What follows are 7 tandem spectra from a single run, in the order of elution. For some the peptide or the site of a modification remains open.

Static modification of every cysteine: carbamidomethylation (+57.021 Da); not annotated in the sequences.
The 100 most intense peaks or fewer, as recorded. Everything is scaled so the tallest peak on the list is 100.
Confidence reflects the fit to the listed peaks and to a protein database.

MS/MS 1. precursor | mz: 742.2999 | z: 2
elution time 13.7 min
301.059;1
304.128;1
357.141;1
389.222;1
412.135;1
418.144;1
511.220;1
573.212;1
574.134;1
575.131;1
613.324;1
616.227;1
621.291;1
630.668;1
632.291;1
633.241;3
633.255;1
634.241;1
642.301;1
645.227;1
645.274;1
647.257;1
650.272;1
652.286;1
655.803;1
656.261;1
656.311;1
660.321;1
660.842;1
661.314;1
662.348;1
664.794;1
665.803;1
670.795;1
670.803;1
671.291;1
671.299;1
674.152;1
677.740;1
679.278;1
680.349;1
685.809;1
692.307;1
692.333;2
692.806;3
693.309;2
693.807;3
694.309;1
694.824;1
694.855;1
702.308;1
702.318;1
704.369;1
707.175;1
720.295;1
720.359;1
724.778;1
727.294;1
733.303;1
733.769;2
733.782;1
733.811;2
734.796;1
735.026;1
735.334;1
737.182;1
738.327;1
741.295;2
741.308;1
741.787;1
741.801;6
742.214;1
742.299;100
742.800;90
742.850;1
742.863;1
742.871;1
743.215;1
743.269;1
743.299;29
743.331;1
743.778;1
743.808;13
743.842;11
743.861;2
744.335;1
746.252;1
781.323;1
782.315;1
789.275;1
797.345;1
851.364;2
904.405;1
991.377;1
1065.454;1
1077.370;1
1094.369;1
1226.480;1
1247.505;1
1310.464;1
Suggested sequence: SSFREEDNTY[Phospho]R (80%)
Fragment matches:
304.128  b3-H2O
418.144  y2
573.212  y8-NH3++
633.241  y4
634.241  y4 M+1
733.303  p-H2O++
733.782  p-NH3++
733.811  p-H2O++ M+1
742.299  p++
742.800  p++ M+1
851.364  b7

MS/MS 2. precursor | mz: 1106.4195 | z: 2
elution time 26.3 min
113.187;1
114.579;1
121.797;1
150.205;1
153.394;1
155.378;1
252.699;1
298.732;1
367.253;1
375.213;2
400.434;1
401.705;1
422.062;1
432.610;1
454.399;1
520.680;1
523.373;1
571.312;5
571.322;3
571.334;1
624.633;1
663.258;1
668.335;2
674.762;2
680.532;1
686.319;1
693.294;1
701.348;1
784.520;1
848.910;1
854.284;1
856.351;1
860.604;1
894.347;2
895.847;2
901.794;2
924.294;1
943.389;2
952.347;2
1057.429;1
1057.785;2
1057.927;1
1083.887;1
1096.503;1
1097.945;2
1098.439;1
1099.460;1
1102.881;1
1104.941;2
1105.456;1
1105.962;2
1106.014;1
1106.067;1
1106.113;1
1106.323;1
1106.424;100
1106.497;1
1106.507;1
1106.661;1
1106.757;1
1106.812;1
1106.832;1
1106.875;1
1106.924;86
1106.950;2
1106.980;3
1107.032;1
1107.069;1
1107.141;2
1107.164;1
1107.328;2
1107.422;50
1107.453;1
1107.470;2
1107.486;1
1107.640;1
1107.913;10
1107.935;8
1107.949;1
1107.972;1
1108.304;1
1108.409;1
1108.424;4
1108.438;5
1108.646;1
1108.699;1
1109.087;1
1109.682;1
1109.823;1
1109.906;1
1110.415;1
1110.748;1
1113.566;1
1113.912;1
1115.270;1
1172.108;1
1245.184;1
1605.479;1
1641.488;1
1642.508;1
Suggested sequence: FYDANY[Phospho]DGKEY[Phospho]DPVEAR (45%); alternatively FY[Phospho]DANYDGKEY[Phospho]DPVEAR (10%)
Same sequence; the site is what is uncertain.
Fragment matches, taking the likeliest candidate:
571.322  y5
668.335  y6-H2O
854.284  b6
1057.429  p-H3PO4++
1057.927  p-H3PO4++ M+1
1106.424  p++
1641.488  b12

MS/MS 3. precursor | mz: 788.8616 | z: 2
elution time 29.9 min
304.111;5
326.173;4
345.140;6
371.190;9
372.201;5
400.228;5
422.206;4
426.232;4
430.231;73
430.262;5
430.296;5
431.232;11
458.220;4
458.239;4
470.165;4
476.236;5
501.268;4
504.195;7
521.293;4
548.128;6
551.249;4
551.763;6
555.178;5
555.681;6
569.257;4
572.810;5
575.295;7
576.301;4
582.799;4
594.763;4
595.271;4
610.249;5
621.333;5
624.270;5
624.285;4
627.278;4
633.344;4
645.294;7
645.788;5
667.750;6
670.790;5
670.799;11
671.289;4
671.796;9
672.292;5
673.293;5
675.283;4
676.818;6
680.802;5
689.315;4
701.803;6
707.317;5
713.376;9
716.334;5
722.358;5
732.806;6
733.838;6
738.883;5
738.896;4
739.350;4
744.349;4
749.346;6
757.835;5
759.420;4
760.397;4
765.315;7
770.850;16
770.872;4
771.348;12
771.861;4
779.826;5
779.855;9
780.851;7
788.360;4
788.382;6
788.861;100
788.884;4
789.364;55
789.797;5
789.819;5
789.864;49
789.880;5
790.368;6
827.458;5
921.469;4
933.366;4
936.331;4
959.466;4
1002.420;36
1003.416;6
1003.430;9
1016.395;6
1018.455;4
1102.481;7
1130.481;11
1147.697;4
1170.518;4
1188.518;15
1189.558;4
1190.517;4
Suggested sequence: LSSTSVY[Phospho]DLTPGEK (99%)
Mods: phosphorylation on Y7; Precursor mass error: +1.1 ppm; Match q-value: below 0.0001
Fragment matches:
371.190  b4-H2O
430.231  y4
431.232  y4 M+1
458.220  b5-H2O
476.236  b5
551.249  y9++
575.295  b6
576.301  b6 M+1
594.763  y10++
645.294  y11++
779.855  p-H2O++
788.861  p++
789.364  p++ M+1
789.864  p++ M+2
790.368  p++ M+3
933.366  b8
1002.420  y8
1003.416  y8 M+1
1003.430  y8 M+1
1170.518  y10-H2O
1188.518  y10

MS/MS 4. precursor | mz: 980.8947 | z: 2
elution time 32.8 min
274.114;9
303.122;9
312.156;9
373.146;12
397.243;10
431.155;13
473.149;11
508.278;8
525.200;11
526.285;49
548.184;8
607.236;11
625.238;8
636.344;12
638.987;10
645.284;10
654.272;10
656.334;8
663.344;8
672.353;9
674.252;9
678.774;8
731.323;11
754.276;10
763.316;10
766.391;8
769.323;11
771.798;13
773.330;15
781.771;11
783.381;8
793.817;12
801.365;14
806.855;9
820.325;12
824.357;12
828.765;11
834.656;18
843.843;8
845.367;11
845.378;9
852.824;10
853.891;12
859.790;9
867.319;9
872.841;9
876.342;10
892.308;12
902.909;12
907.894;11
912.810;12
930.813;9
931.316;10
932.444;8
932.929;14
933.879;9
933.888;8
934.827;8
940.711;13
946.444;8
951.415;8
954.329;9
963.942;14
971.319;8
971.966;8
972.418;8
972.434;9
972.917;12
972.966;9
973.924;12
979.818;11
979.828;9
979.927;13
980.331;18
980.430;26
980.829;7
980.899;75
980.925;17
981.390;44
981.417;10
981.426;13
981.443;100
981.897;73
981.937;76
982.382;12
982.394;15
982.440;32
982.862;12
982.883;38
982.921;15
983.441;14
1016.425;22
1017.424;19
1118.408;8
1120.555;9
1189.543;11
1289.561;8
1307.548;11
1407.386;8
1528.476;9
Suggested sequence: SAYDSTMET[Phospho]MNYAQIR (10%); alternatively SAYDS[Phospho]TMETMNYAQIR (10%); alternatively SAYDST[Phospho]METMNYAQIR (10%); alternatively S[Phospho]AYDSTMETMNYAQIR (10%)
Same sequence; the site is what is uncertain.
Fragment matches, taking the likeliest candidate:
607.236  b6-H2O
625.238  b6
820.325  y13++
867.319  b8-H2O
980.899  p++
1528.476  b13-NH3

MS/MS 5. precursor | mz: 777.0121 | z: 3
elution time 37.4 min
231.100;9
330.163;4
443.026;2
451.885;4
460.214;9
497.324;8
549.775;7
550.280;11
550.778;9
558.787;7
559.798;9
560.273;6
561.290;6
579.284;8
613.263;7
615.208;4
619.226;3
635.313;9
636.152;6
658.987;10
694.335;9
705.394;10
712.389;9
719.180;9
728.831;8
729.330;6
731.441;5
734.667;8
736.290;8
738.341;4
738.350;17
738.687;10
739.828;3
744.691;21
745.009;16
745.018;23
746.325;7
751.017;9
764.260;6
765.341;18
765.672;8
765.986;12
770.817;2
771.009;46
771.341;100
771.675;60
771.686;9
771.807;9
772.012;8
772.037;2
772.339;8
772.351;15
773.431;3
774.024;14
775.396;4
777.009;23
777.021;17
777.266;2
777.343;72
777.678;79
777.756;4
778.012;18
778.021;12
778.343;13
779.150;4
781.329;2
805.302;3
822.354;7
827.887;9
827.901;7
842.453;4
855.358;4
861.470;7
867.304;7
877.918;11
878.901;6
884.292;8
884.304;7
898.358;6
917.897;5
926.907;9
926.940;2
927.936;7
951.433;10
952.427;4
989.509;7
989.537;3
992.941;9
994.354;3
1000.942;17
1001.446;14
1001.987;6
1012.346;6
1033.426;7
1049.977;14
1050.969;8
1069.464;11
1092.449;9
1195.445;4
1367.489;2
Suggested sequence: ETVFTKS[Phospho]PY[Phospho]QEFTDHLVK (45%); alternatively ETVFT[Phospho]KSPY[Phospho]QEFTDHLVK (45%)
Same sequence; the site is what is uncertain.
Fragment matches, taking the likeliest candidate:
231.100  b2
330.163  b3
549.775  y9-H2O++
550.280  y9-NH3++
550.778  y9-NH3++ M+1
558.787  y9++
560.273  b5-H2O
712.389  y6
728.831  y11++
729.330  y11++ M+1
771.009  p-H2O+++
771.341  p-NH3+++
771.675  p-NH3+++ M+1
772.012  p-NH3+++ M+2
772.351  p-NH3+++ M+3
775.396  b7-H3PO4
777.009  p+++
842.453  y7-NH3
855.358  b7-H2O
877.918  y14-H3PO4++
917.897  y14-H2O++
926.907  y14++
951.433  y15-H3PO4++
1033.426  b16-H2O++
1049.977  y16++
1195.445  b9-H2O

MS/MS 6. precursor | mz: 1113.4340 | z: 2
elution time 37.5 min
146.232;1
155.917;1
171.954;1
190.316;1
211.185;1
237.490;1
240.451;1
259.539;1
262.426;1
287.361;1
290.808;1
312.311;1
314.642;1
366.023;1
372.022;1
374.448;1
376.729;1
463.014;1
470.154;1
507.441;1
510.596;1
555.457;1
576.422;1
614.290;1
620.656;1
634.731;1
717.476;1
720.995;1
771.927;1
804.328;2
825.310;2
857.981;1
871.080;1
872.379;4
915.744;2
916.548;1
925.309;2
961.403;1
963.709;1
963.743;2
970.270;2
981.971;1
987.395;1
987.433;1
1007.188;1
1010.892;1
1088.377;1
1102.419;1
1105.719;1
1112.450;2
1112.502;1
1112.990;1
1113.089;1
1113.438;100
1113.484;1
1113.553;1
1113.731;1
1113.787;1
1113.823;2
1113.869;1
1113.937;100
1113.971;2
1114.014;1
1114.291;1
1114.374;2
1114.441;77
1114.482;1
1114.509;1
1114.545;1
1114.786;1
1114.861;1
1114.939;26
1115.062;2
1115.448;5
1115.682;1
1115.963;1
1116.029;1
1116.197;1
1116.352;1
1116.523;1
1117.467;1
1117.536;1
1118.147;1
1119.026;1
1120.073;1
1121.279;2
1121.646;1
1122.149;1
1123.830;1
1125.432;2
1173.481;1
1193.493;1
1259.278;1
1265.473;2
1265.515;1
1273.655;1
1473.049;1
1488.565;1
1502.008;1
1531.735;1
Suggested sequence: [Gln->pyro-Glu]-QIYY[Phospho]SDKYDDEEFEYR (55%); alternatively [Gln->pyro-Glu]-QIY[Phospho]YSDKYDDEEFEYR (25%); alternatively [Gln->pyro-Glu]-QIYYS[Phospho]DKYDDEEFEYR (5%)
Same sequence; the site is what is uncertain.
Fragment matches, taking the likeliest candidate:
614.290  y4
872.379  y6
987.395  y7
1102.419  y8
1265.515  y9

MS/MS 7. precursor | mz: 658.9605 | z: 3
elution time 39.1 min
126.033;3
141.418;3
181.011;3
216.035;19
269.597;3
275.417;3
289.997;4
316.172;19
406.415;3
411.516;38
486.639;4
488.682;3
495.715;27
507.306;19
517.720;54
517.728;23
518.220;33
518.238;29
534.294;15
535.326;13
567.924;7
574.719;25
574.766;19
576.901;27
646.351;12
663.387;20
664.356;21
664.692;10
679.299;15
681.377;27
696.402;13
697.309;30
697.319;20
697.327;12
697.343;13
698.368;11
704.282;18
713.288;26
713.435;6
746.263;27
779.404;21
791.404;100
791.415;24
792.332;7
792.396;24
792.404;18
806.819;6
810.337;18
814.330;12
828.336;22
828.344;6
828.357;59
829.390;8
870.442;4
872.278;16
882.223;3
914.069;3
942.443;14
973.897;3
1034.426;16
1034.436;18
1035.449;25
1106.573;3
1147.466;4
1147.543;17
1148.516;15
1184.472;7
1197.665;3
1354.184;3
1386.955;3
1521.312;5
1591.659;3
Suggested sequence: HPVSLEQY[Phospho]LMEGSYNK (90%)
Mods: phosphorylation on Y8; Precursor mass error: +0.1 ppm; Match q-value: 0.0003
Fragment matches:
316.172  b3-H2O
517.720  b8++
518.220  b8++ M+1
534.294  b5
679.299  y6-H2O
697.319  y6
791.404  b7
810.337  y7-H2O
828.357  y7
1034.436  b8
1184.472  y9

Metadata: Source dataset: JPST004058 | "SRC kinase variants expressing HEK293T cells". Derived from Homo sapiens. Experimental condition: strain: HEK293T; material: cell lysate; extract: TiO2 phosphopeptide enrichment. Enzyme: trypsin.